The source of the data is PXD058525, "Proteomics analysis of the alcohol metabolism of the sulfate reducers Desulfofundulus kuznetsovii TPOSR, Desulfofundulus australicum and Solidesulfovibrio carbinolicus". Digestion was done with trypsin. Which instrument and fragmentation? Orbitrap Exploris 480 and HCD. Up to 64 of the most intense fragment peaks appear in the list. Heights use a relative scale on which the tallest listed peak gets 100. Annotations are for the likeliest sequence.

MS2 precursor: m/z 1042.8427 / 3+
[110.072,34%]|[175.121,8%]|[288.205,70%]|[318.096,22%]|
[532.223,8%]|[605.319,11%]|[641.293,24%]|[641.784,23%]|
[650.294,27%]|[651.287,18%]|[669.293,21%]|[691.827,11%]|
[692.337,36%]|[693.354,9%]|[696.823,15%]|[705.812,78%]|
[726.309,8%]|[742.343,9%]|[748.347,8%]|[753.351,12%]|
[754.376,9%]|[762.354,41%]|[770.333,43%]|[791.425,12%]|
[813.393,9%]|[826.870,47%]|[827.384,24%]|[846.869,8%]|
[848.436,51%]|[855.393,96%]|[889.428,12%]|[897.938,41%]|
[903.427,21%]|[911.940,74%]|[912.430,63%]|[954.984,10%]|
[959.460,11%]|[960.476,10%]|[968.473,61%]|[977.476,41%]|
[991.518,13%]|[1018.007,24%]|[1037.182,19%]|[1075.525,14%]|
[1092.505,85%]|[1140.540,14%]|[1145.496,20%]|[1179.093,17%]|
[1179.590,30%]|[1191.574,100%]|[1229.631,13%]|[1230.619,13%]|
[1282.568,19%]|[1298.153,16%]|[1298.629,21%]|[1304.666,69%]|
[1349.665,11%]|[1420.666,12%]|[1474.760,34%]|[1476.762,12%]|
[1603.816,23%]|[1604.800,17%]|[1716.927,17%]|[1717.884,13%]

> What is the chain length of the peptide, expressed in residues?
28 residues in total.

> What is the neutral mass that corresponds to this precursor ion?
Evaluating 3 × (m/z − 1.00728) gives 3125.506 Da.

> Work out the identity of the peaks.
Imm-H = 110.072, y1 = 175.121, y2 = 288.205, b3 = 318.096, b5 = 532.223, y5 = 605.319, a6 = 641.293, b11++ = 641.784, b6-H2O = 651.287, b6 = 669.293, y6 = 692.337, b12++ = 705.812, a7 = 742.343, b13-H2O++ = 753.351, int(PMFHQI) = 754.376, b13++ = 762.354, b7 = 770.333, y7 = 791.425, b14++ = 826.870, b15-NH3++ = 846.869, y8 = 848.436, b15++ = 855.393, b16-NH3++ = 903.427, b16++ = 911.940, y9-H2O = 959.460, b17++ = 968.473, y9 = 977.476, y18++ = 991.518, b18++ = 1018.007, precursor-NH3+++ = 1037.182, b19++ = 1075.525, y10 = 1092.505, b10 = 1145.496, y21++ = 1179.093, y21++ isotope = 1179.590, y11 = 1191.574, y22++ = 1229.631, b11 = 1282.568, y23++ = 1298.153, y12 = 1304.666, y14 = 1474.760, y15 = 1603.816, y16 = 1716.927

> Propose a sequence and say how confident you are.
DSDLTHTPMFHQIEGLLVDEGVSMADLR
Estimated probability: 0.99

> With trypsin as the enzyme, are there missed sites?
The peptide contains none.

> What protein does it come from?
Phenylalanine--tRNA ligase alpha subunit (pheS, A0A4P6HMY0, Solidesulfovibrio carbinolicus), residues 201 to 228.

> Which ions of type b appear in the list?
b3, b5, b6, b7, b10, b11, b12, b13, b14, b15, b16, b17, b18 and b19.

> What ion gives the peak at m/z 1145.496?
At m/z 1145.496: b10, corresponding to the first 10 residues (DSDLTHTPMF), charge 1+.